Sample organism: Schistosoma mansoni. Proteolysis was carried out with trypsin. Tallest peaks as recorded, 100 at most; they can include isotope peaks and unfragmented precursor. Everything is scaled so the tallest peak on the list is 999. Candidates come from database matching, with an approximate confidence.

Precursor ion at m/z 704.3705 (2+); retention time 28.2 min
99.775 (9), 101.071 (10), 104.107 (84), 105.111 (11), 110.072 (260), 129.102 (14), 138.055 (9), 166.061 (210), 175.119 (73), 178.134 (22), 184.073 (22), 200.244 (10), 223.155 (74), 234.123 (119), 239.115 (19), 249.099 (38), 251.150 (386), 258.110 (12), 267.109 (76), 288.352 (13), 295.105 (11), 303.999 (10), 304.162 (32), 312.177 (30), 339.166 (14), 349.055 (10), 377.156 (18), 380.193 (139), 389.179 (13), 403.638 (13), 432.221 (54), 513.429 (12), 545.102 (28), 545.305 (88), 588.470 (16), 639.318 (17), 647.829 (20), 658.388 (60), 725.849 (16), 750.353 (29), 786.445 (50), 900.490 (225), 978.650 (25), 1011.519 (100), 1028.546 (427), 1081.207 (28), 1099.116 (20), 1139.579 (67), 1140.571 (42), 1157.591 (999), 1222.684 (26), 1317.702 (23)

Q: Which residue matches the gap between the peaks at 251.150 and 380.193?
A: A residue mass of 129.043, that of glutamate (E), matches the observed gap of 129.043.

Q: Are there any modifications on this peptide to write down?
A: No reportable modification.

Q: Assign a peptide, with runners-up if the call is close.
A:
1. IHEQNQLLQER: high

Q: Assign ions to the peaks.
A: 101.07 (immonium Q); 110.07 (immonium H); 175.12 (y1); 223.16 (a2); 239.12 (internal HE-CO); 249.10 (internal HE-H2O); 251.15 (b2); 258.11 (internal EQ); 267.11 (internal HE); 304.16 (y2); 380.19 (b3); 432.22 (y3); 545.31 (y4); 639.32 (y10-NH3^2); 647.83 (y10^2); 658.39 (y5); 750.35 (b6); 786.45 (y6); 900.49 (y7); 1011.52 (y8-NH3); 1028.55 (y8); 1139.58 (y9-H2O); 1157.59 (y9)

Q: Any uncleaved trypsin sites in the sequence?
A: Zero.

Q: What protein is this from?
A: Putative merlin/moesin/ezrin/radixin (G4VND1), residues 416 to 426.

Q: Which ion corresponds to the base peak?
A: Peak at m/z 1157.591, assigned y9: the last 9 residues (EQNQLLQER), charge 1+.

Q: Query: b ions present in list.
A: b2, b3 and b6.